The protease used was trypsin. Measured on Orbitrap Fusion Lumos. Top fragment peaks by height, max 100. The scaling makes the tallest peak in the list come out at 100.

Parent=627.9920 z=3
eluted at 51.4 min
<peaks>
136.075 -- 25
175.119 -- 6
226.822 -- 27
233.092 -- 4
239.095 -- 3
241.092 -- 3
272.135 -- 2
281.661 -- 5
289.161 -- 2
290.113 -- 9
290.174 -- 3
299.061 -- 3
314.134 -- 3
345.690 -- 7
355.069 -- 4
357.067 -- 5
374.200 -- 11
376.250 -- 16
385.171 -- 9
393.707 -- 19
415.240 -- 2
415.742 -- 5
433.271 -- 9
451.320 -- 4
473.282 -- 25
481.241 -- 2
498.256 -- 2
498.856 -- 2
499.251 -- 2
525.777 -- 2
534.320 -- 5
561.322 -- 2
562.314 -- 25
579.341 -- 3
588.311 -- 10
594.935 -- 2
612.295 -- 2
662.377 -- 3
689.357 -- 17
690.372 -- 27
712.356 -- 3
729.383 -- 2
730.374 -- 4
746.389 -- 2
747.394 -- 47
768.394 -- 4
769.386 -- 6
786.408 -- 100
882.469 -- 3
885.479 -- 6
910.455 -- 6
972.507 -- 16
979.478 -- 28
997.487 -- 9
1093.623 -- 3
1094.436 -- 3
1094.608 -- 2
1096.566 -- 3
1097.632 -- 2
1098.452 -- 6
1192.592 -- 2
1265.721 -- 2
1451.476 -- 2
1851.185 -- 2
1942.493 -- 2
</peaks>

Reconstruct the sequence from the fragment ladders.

The precursor ion at m/z 627.9920 carries charge 3+, so its neutral mass is 1880.954 Da.

y ions, from the C-terminus, starting at water plus a proton (19.018):
y1 175.119: +156.101 = R
y2 289.161: +114.042 = N
y4 473.282: +184.121 = a gap consistent with A + L/I
y5 588.311: +115.029 = D
y6 689.357: +101.046 = T
y7 786.408: +97.051 = P
y8 885.479: +99.071 = V
y9 972.507: +87.028 = S
y11 1192.592: +220.085 = a gap consistent with G + Y
Step from the final y ion to the whole peptide (MH+): 689.37 = a gap, not read here

b series (read from the N-terminus; start 1.007, a proton):
b1 376.250: +375.243 = A with the terminal +304.21
b2 433.271: +57.021 = G
b3 562.314: +129.043 = E
b4 690.372: +128.058 = Q
b5 747.394: +57.022 = G
b6 910.455: +163.061 = Y
b7 997.487: +87.032 = S
b8 1096.566: +99.079 = V

Putting the steps together: [TMTpro]-AGEQGYSVPTD[184.121]NR. This is not a full sequence.

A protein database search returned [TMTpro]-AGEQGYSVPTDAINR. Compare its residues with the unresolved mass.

184.121: AI, 184.121 by calculation
The peptide's calculated mass is 1880.955 Da.

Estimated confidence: 0.99
Peak labels:
| m/z | ion |
|---|---|
| 136.075 | imm. Y |
| 175.119 | y1 |
| 272.135 | y2-NH3 |
| 289.161 | y2 |
| 314.134 | internal PTD |
| 376.250 | b1 |
| 385.171 | internal PTDA |
| 393.707 | y7 2+ |
| 433.271 | b2 |
| 473.282 | y4 |
| 498.256 | internal PTDAI |
| 534.320 | a3 |
| 562.314 | b3 |
| 588.311 | y5 |
| 612.295 | internal PTDAIN |
| 662.377 | a4 |
| 689.357 | y6 |
| 690.372 | b4 |
| 729.383 | b5-H2O |
| 730.374 | b5-NH3 |
| 747.394 | b5 |
| 768.394 | y7-H2O |
| 769.386 | y7-NH3 |
| 786.408 | y7 |
| 885.479 | y8 |
| 910.455 | b6 |
| 972.507 | y9 |
| 979.478 | b7-H2O |
| 997.487 | b7 |
| 1096.566 | b8 |
| 1192.592 | y11 |